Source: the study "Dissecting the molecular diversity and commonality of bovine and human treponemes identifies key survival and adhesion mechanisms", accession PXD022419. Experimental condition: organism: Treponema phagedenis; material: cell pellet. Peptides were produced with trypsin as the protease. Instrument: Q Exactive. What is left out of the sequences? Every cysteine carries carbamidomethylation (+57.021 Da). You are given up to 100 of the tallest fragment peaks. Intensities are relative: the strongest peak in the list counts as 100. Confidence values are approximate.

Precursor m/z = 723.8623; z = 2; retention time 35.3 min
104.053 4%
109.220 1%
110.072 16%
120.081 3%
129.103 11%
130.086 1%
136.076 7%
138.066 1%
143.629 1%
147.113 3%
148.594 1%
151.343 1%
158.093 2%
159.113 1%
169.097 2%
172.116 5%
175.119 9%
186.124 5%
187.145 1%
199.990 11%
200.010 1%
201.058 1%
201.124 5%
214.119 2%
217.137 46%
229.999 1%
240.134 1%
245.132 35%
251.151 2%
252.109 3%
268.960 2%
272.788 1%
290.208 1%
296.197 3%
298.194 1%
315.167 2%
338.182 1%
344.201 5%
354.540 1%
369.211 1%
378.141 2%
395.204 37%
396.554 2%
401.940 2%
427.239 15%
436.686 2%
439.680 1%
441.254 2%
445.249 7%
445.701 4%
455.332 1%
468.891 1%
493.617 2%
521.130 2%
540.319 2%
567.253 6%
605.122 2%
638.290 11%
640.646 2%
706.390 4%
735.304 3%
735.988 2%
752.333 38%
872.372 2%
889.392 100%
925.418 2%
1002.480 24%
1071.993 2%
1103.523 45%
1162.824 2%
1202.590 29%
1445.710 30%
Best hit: MIVTIHNAGDGYR - confident
Modified residues: none | Chemical formula: C62H99N19O19S | Calculated monoisotopic mass: 1445.7085 Da | Precursor error: +1.0 ppm | Share of listed intensity explained: 77% | Bonds covered: 10 of 12 | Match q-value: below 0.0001 | Neutral mass: 1445.710 Da | Order not fixed by the main ion series: M1-I2, G9-D10
Matched peaks:
175.119  y1
338.182  y2
395.204  y3
567.253  y5
638.290  y6
752.333  y7
889.392  y8
1002.480  y9
1103.523  y10
1202.590  y11
245.132  b2
344.201  b3
445.249  b4
158.093  y1-NH3
735.304  y7-NH3
872.372  y8-NH3
436.686  y8-NH3^2+
427.239  b4-H2O
540.319  b5-H2O
217.137  a2
201.124  VT internal
251.151  IH internal
252.109  HN internal
104.053  immonium M
110.072  immonium H
136.076  immonium Y